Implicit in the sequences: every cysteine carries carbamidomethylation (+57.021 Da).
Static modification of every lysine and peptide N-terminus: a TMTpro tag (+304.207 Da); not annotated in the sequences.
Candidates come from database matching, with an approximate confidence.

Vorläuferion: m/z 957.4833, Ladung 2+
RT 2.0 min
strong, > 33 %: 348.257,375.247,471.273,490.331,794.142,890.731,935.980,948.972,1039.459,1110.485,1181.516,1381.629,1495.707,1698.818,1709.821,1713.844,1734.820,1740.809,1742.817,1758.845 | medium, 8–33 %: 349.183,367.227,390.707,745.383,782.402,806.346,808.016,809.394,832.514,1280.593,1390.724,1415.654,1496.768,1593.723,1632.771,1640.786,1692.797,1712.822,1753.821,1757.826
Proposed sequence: unassigned
Observed mass: 1912.952 Da

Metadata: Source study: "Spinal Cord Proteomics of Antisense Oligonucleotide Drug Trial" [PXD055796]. Species of origin: Homo sapiens. Experimental condition: run type: fraction series; material: spinal cord tissue; extract: high-pH reversed-phase peptide fraction; fraction: 57. Digested with trypsin. Measured on Orbitrap Astral (HCD).